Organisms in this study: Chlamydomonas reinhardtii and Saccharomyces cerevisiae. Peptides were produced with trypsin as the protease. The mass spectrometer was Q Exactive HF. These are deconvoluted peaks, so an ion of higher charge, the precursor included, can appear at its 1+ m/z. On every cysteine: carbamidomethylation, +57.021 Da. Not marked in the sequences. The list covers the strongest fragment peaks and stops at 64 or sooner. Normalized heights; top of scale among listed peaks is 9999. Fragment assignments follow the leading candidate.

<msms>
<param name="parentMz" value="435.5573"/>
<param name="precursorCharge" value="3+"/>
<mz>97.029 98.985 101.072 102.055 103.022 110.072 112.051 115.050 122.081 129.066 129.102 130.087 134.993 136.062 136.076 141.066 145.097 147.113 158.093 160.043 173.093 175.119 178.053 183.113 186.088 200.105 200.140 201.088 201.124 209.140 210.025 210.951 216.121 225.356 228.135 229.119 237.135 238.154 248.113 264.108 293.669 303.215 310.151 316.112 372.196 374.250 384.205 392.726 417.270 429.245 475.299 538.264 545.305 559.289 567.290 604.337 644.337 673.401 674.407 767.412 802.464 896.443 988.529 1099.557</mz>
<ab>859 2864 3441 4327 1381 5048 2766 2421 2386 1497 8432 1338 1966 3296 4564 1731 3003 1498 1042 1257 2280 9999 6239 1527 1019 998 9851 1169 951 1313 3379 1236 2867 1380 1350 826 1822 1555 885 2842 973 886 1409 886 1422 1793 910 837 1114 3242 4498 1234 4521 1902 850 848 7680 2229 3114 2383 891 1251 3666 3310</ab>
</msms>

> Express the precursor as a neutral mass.
Neutral mass: 1303.650 Da; formula: (m/z − 1.00728) × 3.

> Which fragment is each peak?
* 175.119 = y1
* 110.072 = Imm-H
* 136.076 = Imm-Y
* 475.299 = y4
* 102.055 = Imm-E
* 145.097 = a2
* 767.412 = y6
* 173.093 = b2
* 374.250 = y3
* 238.154 = y4++
* 310.151 = b3
* 896.443 = y7
* 538.264 = b5
* 158.093 = y1-NH3
* 293.669 = y5-H2O++
* 384.205 = y6++
* 303.215 = y2
* 604.337 = y5

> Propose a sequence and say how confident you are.
1) TAHVEYETAKR, 0.99

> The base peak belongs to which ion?
Peak at m/z 175.119, assigned y1: the last residue (R), charge 1+.

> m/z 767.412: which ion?
The peak at m/z 767.412 comes from y6, that is, the last 6 residues (YETAKR), charge 1+.

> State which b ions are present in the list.
b2, b3 and b5.

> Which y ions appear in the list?
y1, y2, y3, y4, y5, y6 and y7.